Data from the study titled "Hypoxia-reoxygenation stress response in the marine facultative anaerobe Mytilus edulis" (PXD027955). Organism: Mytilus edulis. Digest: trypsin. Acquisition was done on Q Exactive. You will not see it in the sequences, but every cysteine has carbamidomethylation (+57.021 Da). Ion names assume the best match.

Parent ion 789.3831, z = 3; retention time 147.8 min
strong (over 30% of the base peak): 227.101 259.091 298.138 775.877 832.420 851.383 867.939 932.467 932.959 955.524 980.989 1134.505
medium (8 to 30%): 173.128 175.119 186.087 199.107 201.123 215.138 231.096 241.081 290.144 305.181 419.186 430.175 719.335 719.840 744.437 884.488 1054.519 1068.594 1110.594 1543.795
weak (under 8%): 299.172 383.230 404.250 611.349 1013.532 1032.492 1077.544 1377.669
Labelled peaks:
y(1) +R	175.119
y(2) +D	290.144
y(3) +E	419.186
y(7)	851.383
y(10) +PAD	1134.505
y(12)++ +FR	719.335
y(13)++ +I	775.877
y(14)++ +I	832.420
y(15)++ +A	867.939
y(16)++ +E	932.467
y(17)++ +P	980.989
y(18)++ +F	1054.519
b(2) +EE	259.091
b(2)-H2O	241.081
a(2)	231.096
int. PE-CO	199.107
int. PE	227.101
int. PEA	298.138
y(12)++ isotope	719.840
Likeliest peptide: EEFPEAIIFRPADIFGDEDR
Estimated confidence: 0.99
Other contenders: n/a
Calculated monoisotopic mass: 2365.1226 Da
Mass error: +2.0 ppm
Share of listed intensity explained: 66%
Bonds covered: 12 of 19
Protein match: NADH dehydrogenase [ubiquinone] 1 alpha subcomplex subunit 9, mitochondrial (MEDL_16880, A0A8S3R5Y8)
Position in protein: 198-217
Species: Mytilus edulis
Precursor neutral mass: 2365.127 Da
Order not fixed by the main ion series: F9-R10, P11-D13, I14-D17